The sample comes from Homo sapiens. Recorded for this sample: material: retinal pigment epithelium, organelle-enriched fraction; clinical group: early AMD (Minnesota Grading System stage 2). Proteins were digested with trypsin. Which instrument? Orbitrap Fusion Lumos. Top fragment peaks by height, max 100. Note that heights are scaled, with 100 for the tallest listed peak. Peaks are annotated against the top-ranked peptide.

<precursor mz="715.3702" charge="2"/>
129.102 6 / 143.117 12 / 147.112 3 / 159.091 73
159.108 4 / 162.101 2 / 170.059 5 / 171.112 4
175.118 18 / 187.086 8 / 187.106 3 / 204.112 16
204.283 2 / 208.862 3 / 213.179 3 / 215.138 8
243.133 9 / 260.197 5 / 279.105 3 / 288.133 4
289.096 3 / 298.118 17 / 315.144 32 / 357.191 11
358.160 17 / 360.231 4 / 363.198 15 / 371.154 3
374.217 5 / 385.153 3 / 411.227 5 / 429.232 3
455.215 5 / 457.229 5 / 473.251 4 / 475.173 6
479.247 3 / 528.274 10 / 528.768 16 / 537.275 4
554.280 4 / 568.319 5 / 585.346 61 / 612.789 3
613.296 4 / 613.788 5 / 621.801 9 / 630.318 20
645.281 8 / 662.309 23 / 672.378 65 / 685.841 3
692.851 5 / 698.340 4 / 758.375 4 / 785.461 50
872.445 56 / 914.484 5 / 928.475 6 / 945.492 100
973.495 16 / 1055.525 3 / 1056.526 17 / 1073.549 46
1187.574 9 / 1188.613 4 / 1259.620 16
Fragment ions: 175.118 [y1], 360.231 [y2], 585.346 [y4], 672.378 [y5], 785.461 [y6], 945.492 [y7], 473.251 [y7++], 1073.549 [y8], 537.275 [y8++], 1259.620 [y9], 630.318 [y9++], 171.112 [b2], 357.191 [b3], 645.281 [b5], 568.319 [y4-NH3], 1056.526 [y8-NH3], 528.274 [y8-H2O++], 528.768 [y8-NH3++], 621.801 [y9-NH3++], 143.117 [a2], 289.096 [int(QC[+57.0215])], 315.144 [int(WQ)], 475.173 [int(WQC[+57.0215])], 159.091 [imm. W]
Matches:
1. GIWQC[+57.0215]LSPQK[+57.0215]R	90%
Precursor mass error: -2.6 ppm
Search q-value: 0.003
From protein: RPE-retinal G protein-coupled receptor (RGR, P47804)
Species: Homo sapiens
Observed mass: 1428.726 Da
Order not shown by the fragments: G1-I2, P8-Q9